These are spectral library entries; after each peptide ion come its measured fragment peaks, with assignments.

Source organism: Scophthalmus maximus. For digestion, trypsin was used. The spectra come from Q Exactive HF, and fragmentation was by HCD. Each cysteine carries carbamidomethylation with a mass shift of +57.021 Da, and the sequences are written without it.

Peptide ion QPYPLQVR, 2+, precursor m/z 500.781
110.0712 (0.070), 115.0865 (0.038), 120.0808 (0.130), 129.1024 (0.080), 130.0863 (0.031), 136.0756 (0.530) (imm Y), 143.0814 (0.025), 143.1175 (0.063), 147.1130 (0.061), 157.1336 (0.033)
166.0862 (0.068), 171.1128 (0.032), 175.1189 (0.142) (y1), 180.1130 (0.055), 181.0972 (0.097), 183.1493 (0.062) (internal PL-CO), 185.1646 (0.056), 187.1442 (0.045), 199.1802 (0.037), 201.1234 (0.196)
206.0990 (0.034), 208.1081 (0.305) (b2-H2O), 209.0914 (0.132) (b2-NH3), 211.1439 (0.040) (internal PL), 229.1182 (0.031), 233.1288 (0.040), 235.1085 (0.032), 244.1662 (0.054), 251.1219 (0.135), 253.1193 (0.035)
272.1739 (0.027), 274.1871 (0.074) (y2), 298.1832 (0.026) (y5-NH3^2), 306.6949 (0.403) (y5^2), 339.2031 (0.034) (internal PLQ), 361.1986 (0.029), 371.1718 (0.032) (b3-H2O), 372.1586 (0.026) (b3-NH3), 388.2281 (0.048) (y6^2), 402.2463 (0.158) (y3)
415.7127 (0.056), 443.2398 (0.029), 459.2574 (0.034), 491.7774 (1.000) (p-H2O^2), 515.3307 (0.135) (y4), 557.2403 (0.041), 606.3019 (0.065), 612.3828 (0.682) (y5), 631.3821 (0.043), 709.3682 (0.026) (b6-H2O)
716.3239 (0.029), 721.3265 (0.190), 728.3929 (0.026), 733.3644 (0.041), 745.4213 (0.084), 747.4026 (0.050), 771.3676 (0.076), 774.4088 (0.033), 775.4457 (0.460) (y6), 788.4151 (0.061)
830.4120 (0.040), 858.5007 (0.026), 868.3943 (0.106), 872.4926 (0.038) (y7)
Match probability: 0.99

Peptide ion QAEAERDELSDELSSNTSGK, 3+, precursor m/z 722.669
129.0654 (0.082), 129.1022 (0.090) (y1-H2O), 147.0758 (0.048), 155.0814 (0.079), 172.1085 (0.095) (a2), 182.0918 (0.043) (b2-H2O), 183.0764 (0.042) (b2-NH3), 200.1034 (0.101) (b2), 203.0662 (0.068) (internal SD), 204.1345 (0.049) (y2)
225.9796 (0.041), 240.0978 (0.146), 245.0760 (0.070) (internal DE), 246.1548 (0.144), 258.1100 (0.072), 291.1676 (0.074) (y3), 311.1373 (0.107) (b3-H2O), 312.1184 (0.062) (b3-NH3), 329.1442 (0.062) (b3), 332.1088 (0.076) (internal SDE)
372.1512 (0.042), 383.1581 (0.065) (b4-NH3), 456.6936 (0.064) (b8-NH3^2), 499.2383 (0.043), 506.2570 (0.053) (y5), 556.2526 (0.055) (b10-H2O^2), 593.2949 (0.143) (y6), 613.7707 (0.124) (b11-H2O^2), 662.3129 (0.059) (y7-H2O), 664.2912 (0.042)
678.2927 (0.144) (b12-H2O^2), 680.3198 (0.661) (y7), 710.6626 (0.065), 710.9911 (0.109), 716.6620 (1.000) (p-H2O^3), 718.8115 (0.044), 729.3290 (0.124), 734.8336 (0.043) (b13-H2O^2), 768.8284 (0.046), 769.3329 (0.080)
793.4084 (0.224) (y8), 804.8505 (0.041), 841.4106 (0.055), 845.3569 (0.056), 904.4431 (0.045) (y9-H2O), 912.3715 (0.243) (b8-NH3), 918.8999 (0.108), 919.4172 (0.129) (y17^2), 922.4515 (0.118) (y9), 929.4041 (0.057) (b8)
954.4232 (0.072), 975.4285 (0.057) (y18-NH3^2), 983.9462 (0.272) (y18^2), 984.4271 (0.135), 1001.4386 (0.046) (b19-H2O^2), 1019.4794 (0.113) (y19^2), 1020.4499 (0.045) (y10-NH3), 1025.4554 (0.168) (b9-NH3), 1037.4742 (0.097) (y10), 1042.4851 (0.078) (b9)
1112.4860 (0.050) (b10-NH3), 1124.5156 (0.120) (y11), 1227.5210 (0.112) (b11-NH3), 1356.5656 (0.150) (b12-NH3)
Match probability: 0.90

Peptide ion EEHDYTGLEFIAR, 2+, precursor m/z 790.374
110.0714 (0.619) (imm H), 120.0811 (0.166) (imm F), 129.1025 (0.168), 130.0870 (0.051), 136.0759 (0.219) (imm Y), 147.1131 (0.121), 157.1342 (0.058) (internal IA-CO), 173.1288 (0.044), 175.1191 (0.240) (y1), 176.4735 (0.040)
178.5520 (0.040), 182.0816 (0.056), 185.1295 (0.044) (internal IA), 185.1663 (0.063), 215.1404 (0.049), 221.1066 (0.045), 225.9559 (0.054), 225.9794 (0.064), 227.1006 (0.058), 228.1340 (0.090)
246.1561 (0.065) (y2), 253.0941 (0.174) (internal HD), 260.2008 (0.056), 288.2019 (0.048), 378.0906 (0.050), 378.1440 (0.174) (b3-H2O), 396.1508 (0.211) (b3), 421.1836 (0.049), 489.3039 (0.043), 493.1685 (0.320) (b4-H2O)
500.8864 (0.038), 506.3109 (0.160) (y4), 511.1772 (0.229) (b4), 512.1901 (0.047), 559.0460 (0.049), 635.3580 (0.125) (y5), 656.2342 (0.083) (b5-H2O), 661.3282 (0.878) (y11^2), 674.2501 (0.176) (b5), 677.3397 (0.055)
716.8600 (0.051) (y12-H2O^2), 717.3615 (0.077) (y12-H2O^2 13C), 725.8577 (0.100) (y12^2), 732.8817 (0.055), 740.3701 (0.063), 757.2770 (0.092) (b6-H2O), 772.3718 (0.243), 773.3865 (0.086), 775.2971 (0.077) (b6), 781.3701 (1.000) (p-H2O^2)
805.4601 (0.439) (y7), 847.4000 (0.053), 866.4166 (0.079), 876.4412 (0.064), 906.5051 (0.582) (y8), 906.7057 (0.053), 947.4389 (0.065), 1003.4986 (0.067), 1069.5688 (0.596) (y9), 1184.5918 (0.743) (y10)
1186.6149 (0.102), 1190.5911 (0.074), 1321.6494 (0.089) (y11)
Match probability: 0.99

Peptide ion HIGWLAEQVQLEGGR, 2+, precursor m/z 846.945
110.0712 (0.414) (imm H), 120.0814 (0.032), 129.1016 (0.040), 136.0757 (0.050), 138.0662 (0.029), 147.1125 (0.039), 159.0915 (0.052) (imm W), 160.3082 (0.044), 160.4193 (0.031), 175.1190 (0.043) (y1)
178.1339 (0.027), 223.1553 (0.567) (a2), 223.1836 (0.020), 225.9726 (0.034), 251.1499 (0.505) (b2), 289.1611 (0.075) (y3), 308.1716 (0.071) (b3), 357.1884 (0.031), 418.2065 (0.033) (y4), 466.2560 (0.046) (a4)
494.2512 (0.099) (b4), 531.2863 (0.047) (y5), 579.3358 (0.038), 607.3345 (0.117) (b5), 650.3867 (0.019), 652.3098 (0.019), 652.8055 (0.020), 653.2992 (0.025), 659.3510 (0.071) (y6), 660.3411 (0.024)
678.3693 (0.053) (b6), 758.4146 (0.072) (y7), 778.4089 (0.030) (y14^2), 782.3907 (0.021), 807.4191 (0.029) (b7), 808.4089 (0.020), 815.3771 (0.029), 824.4265 (0.029), 828.4044 (0.029), 829.4333 (0.074)
830.4099 (0.036), 837.3915 (0.024), 837.9390 (0.080) (p-H2O^2), 886.4734 (0.094) (y8), 887.4645 (0.032), 935.4747 (0.046) (b8), 936.4630 (0.021), 991.4573 (0.024), 998.4850 (0.023) (y9-NH3), 1015.5179 (0.146) (y9)
1034.5308 (0.040), 1061.5316 (0.022), 1062.5411 (0.042), 1086.5530 (0.342) (y10), 1162.6061 (0.037) (b10), 1199.6398 (0.225) (y11), 1275.6854 (0.022) (b11), 1385.7218 (0.096) (y12), 1404.7427 (0.025), 1405.7042 (0.020)
1425.7212 (0.021) (y13-NH3), 1442.7407 (1.000) (y13), 1555.8219 (0.138) (y14), 1565.8090 (0.027)
Match probability: 0.99